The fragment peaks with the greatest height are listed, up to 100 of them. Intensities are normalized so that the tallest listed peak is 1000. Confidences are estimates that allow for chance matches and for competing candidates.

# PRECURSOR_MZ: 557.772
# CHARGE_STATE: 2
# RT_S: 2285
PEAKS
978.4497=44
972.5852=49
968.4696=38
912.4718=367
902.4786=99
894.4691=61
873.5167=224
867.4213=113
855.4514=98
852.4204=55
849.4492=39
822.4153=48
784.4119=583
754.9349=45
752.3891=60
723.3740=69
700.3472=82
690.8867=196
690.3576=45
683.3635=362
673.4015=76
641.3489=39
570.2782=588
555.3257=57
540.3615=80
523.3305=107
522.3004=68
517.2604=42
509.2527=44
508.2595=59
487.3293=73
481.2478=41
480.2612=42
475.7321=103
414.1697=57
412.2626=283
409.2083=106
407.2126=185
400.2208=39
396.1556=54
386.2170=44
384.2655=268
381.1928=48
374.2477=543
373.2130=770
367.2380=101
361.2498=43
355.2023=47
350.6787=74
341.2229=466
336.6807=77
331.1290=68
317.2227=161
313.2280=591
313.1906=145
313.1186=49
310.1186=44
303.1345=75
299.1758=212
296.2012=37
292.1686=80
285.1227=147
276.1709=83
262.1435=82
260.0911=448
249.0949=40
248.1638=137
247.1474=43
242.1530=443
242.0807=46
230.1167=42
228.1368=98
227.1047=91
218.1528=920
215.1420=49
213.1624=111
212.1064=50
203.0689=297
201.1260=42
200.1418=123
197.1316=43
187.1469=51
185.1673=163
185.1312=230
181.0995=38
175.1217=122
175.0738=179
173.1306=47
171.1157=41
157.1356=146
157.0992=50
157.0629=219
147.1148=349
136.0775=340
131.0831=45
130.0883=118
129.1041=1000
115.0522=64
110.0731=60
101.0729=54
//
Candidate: SDGATLYMTR (0.99)
Modified residues: none; Chemical formula: C46H75N13O17S; Calculated monoisotopic mass: 1113.5125 Da; Explained intensity: 27%; Bond coverage: 8 of 9; Order not fixed by the main ion series: S1-D2
Peak assignments:
570.2782 → y4
784.4119 → y6
260.0911 → b3
912.4718 → y8
683.3635 → y5
136.0775 → Y immonium
203.0689 → b2
407.2126 → y3
175.0738 → a2
175.1217 → y1
855.4514 → y7
276.1709 → y2
303.1345 → a4
331.1290 → b4
894.4691 → y8-H2O
414.1697 → b5-H2O
212.1064 → GAT-H2O internal
313.1186 → b4-H2O
242.0807 → b3-H2O
509.2527 → TLYM internal
230.1167 → GAT internal
Further peaks fit a co-eluting peptide: YKVGDHVSINPTITK (3+), giving y1 147.1148, y2 248.1638, b2 292.1686, y3 361.2498, y6 673.4015, b6 700.3472, y8 873.5167, y9 972.5852

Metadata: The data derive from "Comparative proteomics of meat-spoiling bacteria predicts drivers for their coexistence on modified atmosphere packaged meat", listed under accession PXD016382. Proteins were cut into peptides with trypsin. Tandem mass spectra were obtained on Q Exactive HF-X by means of HCD fragmentation.